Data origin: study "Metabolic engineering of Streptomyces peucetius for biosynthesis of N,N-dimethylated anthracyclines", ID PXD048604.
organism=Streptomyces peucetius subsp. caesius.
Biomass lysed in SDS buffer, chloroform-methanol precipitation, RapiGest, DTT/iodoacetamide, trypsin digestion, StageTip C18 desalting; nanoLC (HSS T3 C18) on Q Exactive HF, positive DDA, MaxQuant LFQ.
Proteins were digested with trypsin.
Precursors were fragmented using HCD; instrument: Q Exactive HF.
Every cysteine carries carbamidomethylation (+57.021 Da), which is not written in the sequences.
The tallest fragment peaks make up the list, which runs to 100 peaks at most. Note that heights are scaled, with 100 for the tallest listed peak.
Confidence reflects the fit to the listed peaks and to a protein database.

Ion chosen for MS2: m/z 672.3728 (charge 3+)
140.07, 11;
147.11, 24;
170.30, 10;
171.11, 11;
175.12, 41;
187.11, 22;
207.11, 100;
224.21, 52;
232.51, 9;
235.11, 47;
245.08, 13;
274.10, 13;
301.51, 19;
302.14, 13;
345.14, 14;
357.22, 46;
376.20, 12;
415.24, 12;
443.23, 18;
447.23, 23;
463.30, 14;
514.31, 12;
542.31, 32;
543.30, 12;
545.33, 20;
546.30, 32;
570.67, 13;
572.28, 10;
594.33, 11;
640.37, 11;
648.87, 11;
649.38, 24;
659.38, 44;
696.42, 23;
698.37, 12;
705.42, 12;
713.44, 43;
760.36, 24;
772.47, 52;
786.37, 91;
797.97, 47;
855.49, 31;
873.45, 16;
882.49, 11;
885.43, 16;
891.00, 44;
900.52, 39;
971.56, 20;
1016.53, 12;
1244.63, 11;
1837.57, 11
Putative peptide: AYADGKIQQDLVPVSVRR
Match confidence: 0.90
Chemical formula: C88H147N27O27
Calculated mass: 2014.0960 Da
Share of listed intensity explained: 38%
Bond coverage: 8 of 17
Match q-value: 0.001
Organism: Streptomyces peucetius
Precursor neutral mass: 2014.097 Da
Marked peaks: y1 at 175.12, y6 at 713.44, y6++ at 357.22, y8++ at 463.30, y11++ at 648.87, y12++ at 705.42, y14++ at 797.97, y15++ at 855.49, y16++ at 891.00, b2 at 235.11, y6-NH3 at 696.42, y11-NH3++ at 640.37, y16-NH3++ at 882.49, a2 at 207.11
Likely also present: RTGGAVEDVNDEQVVDAIK (3+), giving y1 at 147.11, b5 at 443.23, b6 at 542.31, y5 at 545.33, b8 at 786.37, y9 at 1016.53